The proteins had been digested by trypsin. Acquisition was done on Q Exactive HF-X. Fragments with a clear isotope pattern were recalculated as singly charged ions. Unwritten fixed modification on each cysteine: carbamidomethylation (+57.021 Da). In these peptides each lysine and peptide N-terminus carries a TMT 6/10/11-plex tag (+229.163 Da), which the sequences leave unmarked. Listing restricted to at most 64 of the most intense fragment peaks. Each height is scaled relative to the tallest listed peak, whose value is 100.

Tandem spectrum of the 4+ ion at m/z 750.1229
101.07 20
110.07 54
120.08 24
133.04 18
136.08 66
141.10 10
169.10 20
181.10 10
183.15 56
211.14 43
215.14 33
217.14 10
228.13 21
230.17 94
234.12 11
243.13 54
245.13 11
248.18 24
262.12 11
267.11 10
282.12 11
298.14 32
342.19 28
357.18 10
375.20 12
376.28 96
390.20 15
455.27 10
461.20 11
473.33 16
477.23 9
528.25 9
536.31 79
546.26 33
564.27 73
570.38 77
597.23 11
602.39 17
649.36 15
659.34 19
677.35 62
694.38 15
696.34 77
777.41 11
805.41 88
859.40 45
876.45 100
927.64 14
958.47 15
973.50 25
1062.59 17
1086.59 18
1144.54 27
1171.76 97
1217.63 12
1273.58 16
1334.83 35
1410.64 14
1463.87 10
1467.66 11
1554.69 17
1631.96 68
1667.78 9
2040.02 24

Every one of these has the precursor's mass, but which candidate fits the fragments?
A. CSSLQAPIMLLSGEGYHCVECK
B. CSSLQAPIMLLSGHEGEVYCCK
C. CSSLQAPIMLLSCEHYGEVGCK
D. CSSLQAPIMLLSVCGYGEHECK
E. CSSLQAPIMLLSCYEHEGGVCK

Answer: B

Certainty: confident, 99%
Fragment assignments:
376.28  y1
536.31  y2
696.34  y3
859.40  y4
958.47  y5
1144.54  y7
1273.58  y8
1410.64  y9
1467.66  y10
1554.69  y11
1667.78  y12
390.20  b1
477.23  b2
564.27  b3
677.35  b4
805.41  b5
876.45  b6
973.50  b7
1086.59  b8
1217.63  b9
2040.02  b17
546.26  b3-H2O
659.34  b4-H2O
649.36  a4
777.41  a5
141.10  int. AP-CO
169.10  int. AP
183.15  int. PI-CO
211.14  int. PI
217.14  int. IM-CO
245.13  int. IM
267.11  int. HE
282.12  int. SGH
342.19  int. PIM
455.27  int. PIML
101.07  immonium Q
110.07  immonium H
133.04  immonium C(cam)
136.08  immonium Y
230.17  intact tag